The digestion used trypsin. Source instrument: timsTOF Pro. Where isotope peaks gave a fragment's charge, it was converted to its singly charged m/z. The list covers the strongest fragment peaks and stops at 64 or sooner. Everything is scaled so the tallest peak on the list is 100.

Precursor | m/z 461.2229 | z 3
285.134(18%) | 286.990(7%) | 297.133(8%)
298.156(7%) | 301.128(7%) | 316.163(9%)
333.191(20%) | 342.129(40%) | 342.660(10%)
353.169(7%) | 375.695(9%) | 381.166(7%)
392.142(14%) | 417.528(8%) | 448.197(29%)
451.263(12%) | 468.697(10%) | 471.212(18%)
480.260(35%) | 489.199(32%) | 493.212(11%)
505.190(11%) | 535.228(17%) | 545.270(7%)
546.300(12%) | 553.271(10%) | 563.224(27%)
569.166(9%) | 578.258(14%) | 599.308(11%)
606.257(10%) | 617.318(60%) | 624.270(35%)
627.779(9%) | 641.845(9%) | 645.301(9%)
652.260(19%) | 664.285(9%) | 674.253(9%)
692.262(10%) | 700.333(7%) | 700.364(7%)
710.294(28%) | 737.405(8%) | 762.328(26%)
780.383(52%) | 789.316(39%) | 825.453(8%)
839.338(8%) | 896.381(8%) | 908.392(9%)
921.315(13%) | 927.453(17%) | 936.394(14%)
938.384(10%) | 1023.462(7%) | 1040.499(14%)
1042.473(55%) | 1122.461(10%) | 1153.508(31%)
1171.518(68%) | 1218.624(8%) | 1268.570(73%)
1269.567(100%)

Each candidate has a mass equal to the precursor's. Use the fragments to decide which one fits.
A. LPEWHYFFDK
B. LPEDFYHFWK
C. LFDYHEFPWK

Choice B, LPEDFYHFWK. Matches among the b and y ions: 3 for A, 8 for B and 2 for C.

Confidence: 0.99
Fragment matches: 316.163 (y2-NH3), 333.191 (y2), 342.129 (int PED), 392.142 (int EDF), 448.197 (int FYH), 471.212 (int HFW), 480.260 (y3), 489.199 (int PEDF), 563.224 (int DFYH), 599.308 (y4-H2O), 617.318 (y4), 652.260 (int PEDFY), 780.383 (y5), 789.316 (int PEDFYH), 927.453 (y6), 1042.473 (y7), 1153.508 (y8-H2O), 1171.518 (y8), 1268.570 (y9), 1269.567 (y9 iso1)